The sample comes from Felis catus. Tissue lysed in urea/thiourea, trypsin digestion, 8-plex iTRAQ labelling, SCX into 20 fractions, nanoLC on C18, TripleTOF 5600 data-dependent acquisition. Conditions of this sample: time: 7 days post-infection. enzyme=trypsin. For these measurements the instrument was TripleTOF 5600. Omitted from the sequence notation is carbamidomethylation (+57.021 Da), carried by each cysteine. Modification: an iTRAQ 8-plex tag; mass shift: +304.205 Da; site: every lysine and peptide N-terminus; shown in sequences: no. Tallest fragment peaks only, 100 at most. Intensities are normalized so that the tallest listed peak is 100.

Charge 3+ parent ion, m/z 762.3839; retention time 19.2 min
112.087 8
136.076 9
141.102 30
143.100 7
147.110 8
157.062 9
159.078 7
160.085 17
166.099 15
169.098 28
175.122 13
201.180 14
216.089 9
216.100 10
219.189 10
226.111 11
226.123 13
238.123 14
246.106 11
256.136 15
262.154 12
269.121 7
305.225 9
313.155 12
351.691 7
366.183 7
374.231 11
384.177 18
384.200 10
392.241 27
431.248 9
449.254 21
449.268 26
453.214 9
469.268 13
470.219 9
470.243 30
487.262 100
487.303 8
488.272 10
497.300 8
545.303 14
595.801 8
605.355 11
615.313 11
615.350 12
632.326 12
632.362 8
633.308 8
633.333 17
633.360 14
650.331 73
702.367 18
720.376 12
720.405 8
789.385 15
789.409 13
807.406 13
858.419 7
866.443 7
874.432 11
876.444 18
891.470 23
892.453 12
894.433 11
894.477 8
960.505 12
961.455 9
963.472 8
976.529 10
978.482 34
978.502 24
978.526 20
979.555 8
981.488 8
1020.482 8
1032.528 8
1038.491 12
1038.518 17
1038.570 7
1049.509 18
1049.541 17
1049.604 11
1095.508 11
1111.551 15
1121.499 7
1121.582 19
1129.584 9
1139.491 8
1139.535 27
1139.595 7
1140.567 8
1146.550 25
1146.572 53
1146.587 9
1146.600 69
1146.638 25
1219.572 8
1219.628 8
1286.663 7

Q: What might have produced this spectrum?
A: SGPSSSSSGTPASQLYPQSR - 99%

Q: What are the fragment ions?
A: immonium R-NH3 = 112.087, immonium Y = 136.076, int. PA-CO = 141.102, int. GT = 159.078, int. PA = 169.098, y1 = 175.122, int. SQ = 216.100, int. SGT = 246.106, y2 = 262.154, b1 = 392.241, b2-H2O = 431.248, b2 = 449.268, y4-NH3 = 470.243, y4 = 487.262, a4 = 605.355, y11-H2O++ = 615.313, b4-H2O = 615.350, y5-H2O = 632.326, y5-NH3 = 633.308, b4 = 633.360, y5 = 650.331, b5-H2O = 702.367, b5 = 720.376, b6-H2O = 789.409, b6 = 807.406, y7-NH3 = 874.432, b7-H2O = 876.444, y7 = 891.470, b7 = 894.433, y8-H2O = 960.505, b8-H2O = 963.472, y8 = 978.502, b8 = 981.488, b9-H2O = 1020.482, y9-NH3 = 1032.528, b9 = 1038.491, y9 = 1049.541, a10 = 1111.551, y10-NH3 = 1129.584, b10 = 1139.535, y10 = 1146.587, y12-H2O = 1286.663